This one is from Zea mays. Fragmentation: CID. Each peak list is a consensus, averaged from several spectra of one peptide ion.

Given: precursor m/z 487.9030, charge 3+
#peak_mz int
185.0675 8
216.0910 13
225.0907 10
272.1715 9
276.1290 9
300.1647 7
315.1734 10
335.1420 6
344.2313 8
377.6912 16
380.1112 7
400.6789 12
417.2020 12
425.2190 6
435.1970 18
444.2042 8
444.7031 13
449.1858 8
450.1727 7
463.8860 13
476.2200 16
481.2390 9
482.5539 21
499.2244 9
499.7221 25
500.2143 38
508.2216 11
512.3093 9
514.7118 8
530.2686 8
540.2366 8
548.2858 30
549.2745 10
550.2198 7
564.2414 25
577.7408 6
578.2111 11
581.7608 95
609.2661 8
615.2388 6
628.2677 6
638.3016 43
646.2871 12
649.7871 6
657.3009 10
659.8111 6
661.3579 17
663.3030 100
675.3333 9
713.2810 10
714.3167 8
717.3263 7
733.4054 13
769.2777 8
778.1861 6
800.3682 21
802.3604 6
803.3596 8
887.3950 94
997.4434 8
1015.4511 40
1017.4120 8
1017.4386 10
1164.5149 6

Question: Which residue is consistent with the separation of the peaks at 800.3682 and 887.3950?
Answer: It works out to 87.0268, which fits serine (S) (residue mass 87.0320).

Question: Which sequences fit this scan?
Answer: WIFQSHDLMER
P(correct): 0.99

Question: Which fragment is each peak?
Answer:
ion	m/z
y5	663.3030
y9^2	581.7608
y7	887.3950
y10^2	638.3016
y8	1015.4511
internal FQSH	500.2143
y4	548.2858
y8-NH3^2	499.7221
y6	800.3682
y3	435.1970
internal QS	216.0910
y5-NH3	646.2871
y6^2	400.6789
y8^2	508.2216
internal SH	225.0907
internal FQ	276.1290
y8-H2O^2	499.2244
a2	272.1715
b7-NH3^2	449.1858
y8-H2O	997.4434
y7^2	444.2042
y4-H2O	530.2686
b2	300.1647

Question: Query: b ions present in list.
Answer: b2.

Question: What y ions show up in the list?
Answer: y3, y4, y5, y6, y7, y8, y9 and y10.

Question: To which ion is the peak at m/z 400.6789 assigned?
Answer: For m/z 400.6789, the assignment is y6^2: the last 6 residues (HDLMER), charge 2+.